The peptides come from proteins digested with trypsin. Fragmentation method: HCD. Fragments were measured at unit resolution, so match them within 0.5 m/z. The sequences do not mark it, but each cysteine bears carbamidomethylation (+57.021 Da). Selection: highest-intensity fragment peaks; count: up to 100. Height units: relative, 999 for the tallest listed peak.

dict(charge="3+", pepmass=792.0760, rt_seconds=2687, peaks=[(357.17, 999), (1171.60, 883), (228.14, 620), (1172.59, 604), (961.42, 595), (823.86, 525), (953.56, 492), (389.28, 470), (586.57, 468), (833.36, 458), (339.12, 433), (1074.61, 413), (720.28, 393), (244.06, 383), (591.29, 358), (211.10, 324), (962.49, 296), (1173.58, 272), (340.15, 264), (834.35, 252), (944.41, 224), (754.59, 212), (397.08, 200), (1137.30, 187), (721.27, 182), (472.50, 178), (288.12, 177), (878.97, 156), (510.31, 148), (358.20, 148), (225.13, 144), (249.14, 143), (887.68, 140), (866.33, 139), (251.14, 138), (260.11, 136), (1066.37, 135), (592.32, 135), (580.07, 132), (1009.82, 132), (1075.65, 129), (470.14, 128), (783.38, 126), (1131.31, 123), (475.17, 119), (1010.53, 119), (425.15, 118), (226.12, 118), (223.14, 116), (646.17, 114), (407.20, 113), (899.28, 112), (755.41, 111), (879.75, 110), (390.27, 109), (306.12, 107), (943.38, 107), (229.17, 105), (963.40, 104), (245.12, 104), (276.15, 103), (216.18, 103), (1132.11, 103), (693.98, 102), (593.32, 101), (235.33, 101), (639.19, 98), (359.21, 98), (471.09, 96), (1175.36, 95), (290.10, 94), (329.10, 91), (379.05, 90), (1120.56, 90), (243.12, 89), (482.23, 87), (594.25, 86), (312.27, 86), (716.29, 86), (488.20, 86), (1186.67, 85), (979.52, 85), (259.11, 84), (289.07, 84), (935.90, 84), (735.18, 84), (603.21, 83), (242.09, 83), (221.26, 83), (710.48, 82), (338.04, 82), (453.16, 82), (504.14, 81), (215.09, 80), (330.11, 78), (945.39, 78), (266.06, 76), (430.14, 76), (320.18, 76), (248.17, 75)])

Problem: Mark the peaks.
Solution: 276.15 [y2] | 389.28 [y3] | 504.14 [y4] | 591.29 [y5] | 720.28 [y6] | 833.36 [y7] | 961.42 [y8] | 1074.61 [y9] | 1171.60 [y10] | 586.57 [y10^2] | 823.86 [y14^2] | 887.68 [y15^2] | 1009.82 [y17^2] | 1131.31 [y19^2] | 228.14 [b2] | 357.17 [b3] | 470.14 [b4] | 866.33 [b7] | 979.52 [b8] | 1066.37 [b9] | 935.90 [b16^2] | 211.10 [b2-NH3] | 339.12 [b3-H2O] | 329.10 [a3] | 358.20 [b3 isotope] | 390.27 [y3 isotope] | 592.32 [y5 isotope] | 721.27 [y6 isotope] | 834.35 [y7 isotope] | 962.49 [y8 isotope] | 1075.65 [y9 isotope] | 1172.59 [y10 isotope]

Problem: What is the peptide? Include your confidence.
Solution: INELMQHISHPLQIESDITR
Estimated probability: 99%

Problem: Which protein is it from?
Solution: ComE operon protein 4 (comER, P39696), residues 144 to 163.

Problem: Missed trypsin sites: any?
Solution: No.

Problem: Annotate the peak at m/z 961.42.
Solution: Assignment for m/z 961.42: y8, i.e. the last 8 residues (QIESDITR), charge 1+.